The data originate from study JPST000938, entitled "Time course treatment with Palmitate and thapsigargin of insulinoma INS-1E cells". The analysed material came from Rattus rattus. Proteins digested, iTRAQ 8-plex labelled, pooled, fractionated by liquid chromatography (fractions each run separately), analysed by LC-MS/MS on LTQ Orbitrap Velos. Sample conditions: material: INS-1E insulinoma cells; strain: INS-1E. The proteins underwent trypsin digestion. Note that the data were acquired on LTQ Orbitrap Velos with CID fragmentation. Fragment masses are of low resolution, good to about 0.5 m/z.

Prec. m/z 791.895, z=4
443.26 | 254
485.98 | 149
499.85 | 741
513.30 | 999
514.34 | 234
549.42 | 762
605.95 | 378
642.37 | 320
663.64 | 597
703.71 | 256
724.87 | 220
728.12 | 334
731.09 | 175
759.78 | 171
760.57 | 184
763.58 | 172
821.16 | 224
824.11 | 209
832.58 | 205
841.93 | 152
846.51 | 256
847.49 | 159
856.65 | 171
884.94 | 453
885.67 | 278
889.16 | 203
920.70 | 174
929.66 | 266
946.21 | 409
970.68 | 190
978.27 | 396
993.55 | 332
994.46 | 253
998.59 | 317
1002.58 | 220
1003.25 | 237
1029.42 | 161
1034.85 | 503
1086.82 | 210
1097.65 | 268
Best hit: (+304.21)-RC(+57.02)TYLVLDEADRM(+15.99)LDM(+15.99)GFEPQIR
Reliability: almost certain
Modified residues: an iTRAQ 8-plex tag on the N-terminus, carbamidomethylation on C2, oxidation on M13 and oxidation on M16; Intensity explained: 68%; Cleavages seen: 12 of 22; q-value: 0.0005; Protein: RNA helicase (Ddx17, A6HSS3); Order taken from the database: R1-Y4, A10-D11, R12-L14, G17-F18, P20-R23
What each peak is: b4^2 = 443.26, b5^2 = 499.85, y4 = 513.30, y4+i = 514.34, b6^2 = 549.42, b7^2 = 605.95, y5 = 642.37, b8^2 = 663.64, b9^2 = 728.12, b11^2 = 821.16, y7 = 846.51, y7+i = 847.49, b19^3 = 884.94, y15^2 = 920.70, y16^2 = 978.27, y8 = 993.55, y8+i = 994.46, b5 = 998.59, b14^2 = 1029.42, y17^2 = 1034.85, b15^2 = 1086.82, b6 = 1097.65